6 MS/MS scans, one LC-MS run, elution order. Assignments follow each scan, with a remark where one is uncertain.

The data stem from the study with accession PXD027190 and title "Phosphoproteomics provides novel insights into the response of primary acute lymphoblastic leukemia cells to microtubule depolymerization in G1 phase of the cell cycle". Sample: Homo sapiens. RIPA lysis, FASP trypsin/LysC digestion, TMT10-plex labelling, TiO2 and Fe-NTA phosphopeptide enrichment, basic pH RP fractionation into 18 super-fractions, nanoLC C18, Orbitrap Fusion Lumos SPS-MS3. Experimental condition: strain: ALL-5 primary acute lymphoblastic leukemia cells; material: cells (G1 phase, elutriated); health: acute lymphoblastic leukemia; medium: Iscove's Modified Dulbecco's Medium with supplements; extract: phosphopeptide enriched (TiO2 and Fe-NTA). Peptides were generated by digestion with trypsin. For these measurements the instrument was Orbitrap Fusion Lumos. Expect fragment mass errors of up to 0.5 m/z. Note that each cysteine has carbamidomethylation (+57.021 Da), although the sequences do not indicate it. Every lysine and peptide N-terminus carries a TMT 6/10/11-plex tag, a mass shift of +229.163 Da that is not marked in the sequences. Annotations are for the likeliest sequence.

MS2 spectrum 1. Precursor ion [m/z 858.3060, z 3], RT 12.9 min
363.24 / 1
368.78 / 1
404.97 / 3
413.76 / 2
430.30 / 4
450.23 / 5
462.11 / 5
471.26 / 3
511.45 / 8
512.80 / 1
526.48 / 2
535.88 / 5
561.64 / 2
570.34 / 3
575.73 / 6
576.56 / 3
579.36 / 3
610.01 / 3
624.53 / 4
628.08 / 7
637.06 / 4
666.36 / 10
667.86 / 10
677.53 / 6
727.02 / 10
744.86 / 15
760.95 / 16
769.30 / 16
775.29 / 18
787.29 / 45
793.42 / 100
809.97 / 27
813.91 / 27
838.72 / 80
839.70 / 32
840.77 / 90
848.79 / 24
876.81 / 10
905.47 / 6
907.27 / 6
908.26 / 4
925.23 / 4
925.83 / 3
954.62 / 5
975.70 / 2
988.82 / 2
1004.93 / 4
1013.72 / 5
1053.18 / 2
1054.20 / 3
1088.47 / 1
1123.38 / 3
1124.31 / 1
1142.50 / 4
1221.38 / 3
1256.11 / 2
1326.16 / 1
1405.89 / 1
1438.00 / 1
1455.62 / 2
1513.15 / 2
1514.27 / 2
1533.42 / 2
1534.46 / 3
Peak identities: {"363.24": "y3 +TSR", "450.23": "y4 +S", "579.36": "y5 +E", "666.36": "y6 +S", "925.23": "y9 +GSD", "430.30": "b2 +AE", "511.45": "b7^2+", "575.73": "b8^2+ +E", "954.62": "b15^2+", "404.97": "b6-H3PO4^2+", "462.11": "b7-H3PO4^2+", "667.86": "b10-H3PO4^2+", "905.47": "b15-H3PO4^2+", "1013.72": "b17-H3PO4^2+"}
Match: AEGHS[Phospho]DDES[Phospho]DSEGSDSESTSR (0.30) or AEGHS[Phospho]DDESDS[Phospho]EGSDSESTSR (0.30) or AEGHSDDES[Phospho]DS[Phospho]EGSDSESTSR (0.15) or AEGHS[Phospho]DDESDSEGS[Phospho]DSESTSR (0.05) or something else (0.20)
Localization is not certain.
Source protein: Serine/threonine-protein kinase 26 (STK26, Q9P289)

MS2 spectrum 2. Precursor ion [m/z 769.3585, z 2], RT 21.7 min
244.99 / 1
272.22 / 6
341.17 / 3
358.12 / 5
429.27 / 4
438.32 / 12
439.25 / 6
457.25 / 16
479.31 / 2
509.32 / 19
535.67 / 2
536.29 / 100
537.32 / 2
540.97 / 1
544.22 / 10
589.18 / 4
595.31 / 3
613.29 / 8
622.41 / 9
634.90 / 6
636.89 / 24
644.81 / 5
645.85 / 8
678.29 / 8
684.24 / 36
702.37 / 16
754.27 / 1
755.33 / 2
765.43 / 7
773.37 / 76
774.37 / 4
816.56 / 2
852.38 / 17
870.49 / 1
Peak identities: -
Match: unidentified

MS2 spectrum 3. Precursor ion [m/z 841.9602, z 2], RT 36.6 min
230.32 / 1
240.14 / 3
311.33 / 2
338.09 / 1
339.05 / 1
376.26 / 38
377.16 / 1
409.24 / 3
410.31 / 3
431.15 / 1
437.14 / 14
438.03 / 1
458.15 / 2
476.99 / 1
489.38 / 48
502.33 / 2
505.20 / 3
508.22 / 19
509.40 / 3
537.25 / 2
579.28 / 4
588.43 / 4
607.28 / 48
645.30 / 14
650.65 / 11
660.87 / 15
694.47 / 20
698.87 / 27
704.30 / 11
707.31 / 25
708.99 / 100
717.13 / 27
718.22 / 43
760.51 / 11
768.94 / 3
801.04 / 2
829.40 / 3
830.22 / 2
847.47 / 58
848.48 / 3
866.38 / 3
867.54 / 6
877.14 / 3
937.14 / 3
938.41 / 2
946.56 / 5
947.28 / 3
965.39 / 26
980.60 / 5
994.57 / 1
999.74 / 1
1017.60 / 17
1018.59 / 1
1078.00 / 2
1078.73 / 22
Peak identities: -
Match: no peptide assigned

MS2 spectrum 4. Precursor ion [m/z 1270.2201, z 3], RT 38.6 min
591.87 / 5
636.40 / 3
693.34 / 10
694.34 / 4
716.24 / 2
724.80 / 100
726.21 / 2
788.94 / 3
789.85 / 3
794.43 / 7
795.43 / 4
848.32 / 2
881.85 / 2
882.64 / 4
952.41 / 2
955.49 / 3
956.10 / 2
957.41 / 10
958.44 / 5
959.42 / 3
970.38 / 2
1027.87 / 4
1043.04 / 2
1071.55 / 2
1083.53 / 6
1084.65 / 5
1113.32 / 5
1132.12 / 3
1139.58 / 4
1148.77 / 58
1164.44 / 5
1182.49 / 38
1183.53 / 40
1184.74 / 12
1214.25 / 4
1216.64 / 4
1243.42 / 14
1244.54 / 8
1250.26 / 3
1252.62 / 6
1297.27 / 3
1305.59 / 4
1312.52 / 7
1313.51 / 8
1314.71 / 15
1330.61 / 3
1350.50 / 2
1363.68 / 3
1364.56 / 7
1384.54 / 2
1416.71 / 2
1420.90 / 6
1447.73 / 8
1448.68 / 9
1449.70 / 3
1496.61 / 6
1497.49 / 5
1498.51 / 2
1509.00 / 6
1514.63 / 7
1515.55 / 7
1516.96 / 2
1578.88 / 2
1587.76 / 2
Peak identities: {"636.40": "y5", "693.34": "y6 +G", "794.43": "y7 +T", "957.41": "y8 +Y", "1182.49": "y10 +PQ", "591.87": "y10^2+", "1447.73": "y13 +PPA", "724.80": "y13^2+", "788.94": "y14^2+ +E", "881.85": "y16^2+ +GE", "955.49": "y17^2+ +F", "1363.68": "y26^2+", "970.38": "b7", "1083.53": "b8 +L", "1243.42": "b9 +C", "1330.61": "b10 +S", "1514.63": "b12 +PS", "952.41": "b7-H2O", "1312.52": "b10-H2O", "1416.71": "b12-H3PO4", "1496.61": "b12-H2O", "1313.51": "b10-NH3 or b25-H3PO4^2+", "694.34": "y6 13C", "795.43": "y7 13C", "958.44": "y8 13C", "1084.65": "b8 13C", "1244.54": "b9 13C", "1448.68": "y13 13C", "1497.49": "b12-H2O 13C", "1515.55": "b12 13C"}
Match: QAS[Phospho]TGSELCSPSPGSGSFGEEPPAPQYTGPFCGR (0.45) or QASTGS[Phospho]ELCSPSPGSGSFGEEPPAPQYTGPFCGR (0.25) or QAST[Phospho]GSELCSPSPGSGSFGEEPPAPQYTGPFCGR (0.15)
Localization is not certain.
Source protein: SAM and SH3 domain-containing protein 3 (SASH3, O75995)

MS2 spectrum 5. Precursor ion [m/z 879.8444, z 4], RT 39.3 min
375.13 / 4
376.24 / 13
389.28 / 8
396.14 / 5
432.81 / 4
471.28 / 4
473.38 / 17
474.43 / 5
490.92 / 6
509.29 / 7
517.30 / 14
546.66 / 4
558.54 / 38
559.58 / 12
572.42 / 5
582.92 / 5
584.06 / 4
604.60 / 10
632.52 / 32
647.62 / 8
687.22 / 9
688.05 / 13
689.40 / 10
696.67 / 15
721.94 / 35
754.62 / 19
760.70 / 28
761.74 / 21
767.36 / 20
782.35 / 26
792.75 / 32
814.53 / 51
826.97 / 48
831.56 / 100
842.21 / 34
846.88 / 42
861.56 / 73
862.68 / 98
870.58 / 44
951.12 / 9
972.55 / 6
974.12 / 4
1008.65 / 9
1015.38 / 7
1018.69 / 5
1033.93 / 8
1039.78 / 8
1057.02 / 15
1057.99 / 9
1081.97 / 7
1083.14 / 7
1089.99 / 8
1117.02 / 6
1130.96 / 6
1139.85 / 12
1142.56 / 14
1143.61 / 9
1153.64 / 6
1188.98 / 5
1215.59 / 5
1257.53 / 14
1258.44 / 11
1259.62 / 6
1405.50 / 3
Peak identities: -
Match: unknown

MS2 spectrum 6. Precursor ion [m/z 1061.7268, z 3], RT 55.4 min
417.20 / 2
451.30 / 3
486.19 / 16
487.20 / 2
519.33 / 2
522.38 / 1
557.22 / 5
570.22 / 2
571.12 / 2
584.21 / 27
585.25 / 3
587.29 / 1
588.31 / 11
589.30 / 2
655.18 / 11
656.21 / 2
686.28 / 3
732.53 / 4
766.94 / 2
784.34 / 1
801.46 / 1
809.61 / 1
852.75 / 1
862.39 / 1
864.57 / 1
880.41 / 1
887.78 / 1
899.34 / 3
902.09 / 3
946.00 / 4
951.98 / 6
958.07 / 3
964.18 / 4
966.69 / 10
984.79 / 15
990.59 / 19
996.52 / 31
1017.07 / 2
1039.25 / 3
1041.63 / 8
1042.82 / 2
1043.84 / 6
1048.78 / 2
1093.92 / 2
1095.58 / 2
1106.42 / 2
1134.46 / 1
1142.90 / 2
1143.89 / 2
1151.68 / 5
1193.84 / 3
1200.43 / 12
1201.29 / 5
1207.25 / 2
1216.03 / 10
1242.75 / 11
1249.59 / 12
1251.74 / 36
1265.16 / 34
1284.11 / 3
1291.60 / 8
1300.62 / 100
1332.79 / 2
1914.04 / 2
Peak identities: -
Match: none found